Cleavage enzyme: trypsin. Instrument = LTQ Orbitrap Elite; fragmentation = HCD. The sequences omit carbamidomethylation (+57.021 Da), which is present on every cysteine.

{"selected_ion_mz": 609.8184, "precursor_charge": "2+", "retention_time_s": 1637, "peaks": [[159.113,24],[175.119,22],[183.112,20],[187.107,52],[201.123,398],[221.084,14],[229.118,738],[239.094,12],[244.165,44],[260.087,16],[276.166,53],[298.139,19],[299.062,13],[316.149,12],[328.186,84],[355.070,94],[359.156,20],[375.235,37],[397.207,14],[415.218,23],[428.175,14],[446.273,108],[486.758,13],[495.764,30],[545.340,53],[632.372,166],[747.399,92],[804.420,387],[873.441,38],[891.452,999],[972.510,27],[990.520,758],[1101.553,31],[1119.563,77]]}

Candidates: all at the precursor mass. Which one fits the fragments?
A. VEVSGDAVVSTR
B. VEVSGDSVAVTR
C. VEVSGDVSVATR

B, sequence VEVSGDSVAVTR.

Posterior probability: 0.99
Peaks accounted for: int. VS-28 (159.113), y1 (175.119), int. VS (187.107), a2 (201.123), b2 (229.118), int. SGD (260.087), y2 (276.166), int. EVS-18 (298.139), int. EVS (316.149), b3 (328.186), int. VSGD (359.156), y3 (375.235), b4-18 (397.207), b4 (415.218), y4 (446.273), y10-18(2+) (486.758), y10(2+) (495.764), y5 (545.340), y6 (632.372), y7 (747.399), y8 (804.420), y9-18 (873.441), y9 (891.452), y10-18 (972.510), y10 (990.520), y11-18 (1101.553), y11 (1119.563)